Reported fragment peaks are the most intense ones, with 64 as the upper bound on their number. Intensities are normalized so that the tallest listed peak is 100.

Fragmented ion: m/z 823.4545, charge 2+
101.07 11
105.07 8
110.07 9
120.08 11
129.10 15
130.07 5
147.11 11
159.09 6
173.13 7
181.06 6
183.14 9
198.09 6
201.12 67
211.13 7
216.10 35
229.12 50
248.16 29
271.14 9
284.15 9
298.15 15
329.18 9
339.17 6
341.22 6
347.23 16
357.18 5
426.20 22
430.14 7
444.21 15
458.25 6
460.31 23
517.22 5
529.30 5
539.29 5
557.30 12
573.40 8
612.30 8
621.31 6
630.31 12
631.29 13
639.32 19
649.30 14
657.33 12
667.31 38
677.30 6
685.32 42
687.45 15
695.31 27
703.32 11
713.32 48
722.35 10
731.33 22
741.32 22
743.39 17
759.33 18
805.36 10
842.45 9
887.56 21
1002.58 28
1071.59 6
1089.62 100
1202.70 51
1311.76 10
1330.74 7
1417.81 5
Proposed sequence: DLSQLSDSINILVTK - 99%
Molecular formula: C71H124N18O26 | Calculated monoisotopic mass: 1644.8934 Da | Explained intensity: 52% | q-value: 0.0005 | Order taken from the database: D1-L2, S8-I9
Marked peaks: imm Q at 101.07, y_1 at 147.11, int(SQ-H2O) at 198.09, a_2 at 201.12, int(SQ) at 216.10, b_2 at 229.12, y_2 at 248.16, int(LSQ) at 329.18, int(INI) at 341.22, y_3 at 347.23, b_4-H2O at 426.20, b_4 at 444.21, y_4 at 460.31, a_5 at 529.30, b_5-H2O at 539.29, b_5 at 557.30, y_5 at 573.40, y_6 at 687.45, y_8 at 887.56, y_9 at 1002.58, y_10-H2O at 1071.59, y_10 at 1089.62, y_11 at 1202.70, y_12 at 1330.74, y_13 at 1417.81

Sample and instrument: The peptides come from proteins digested with trypsin.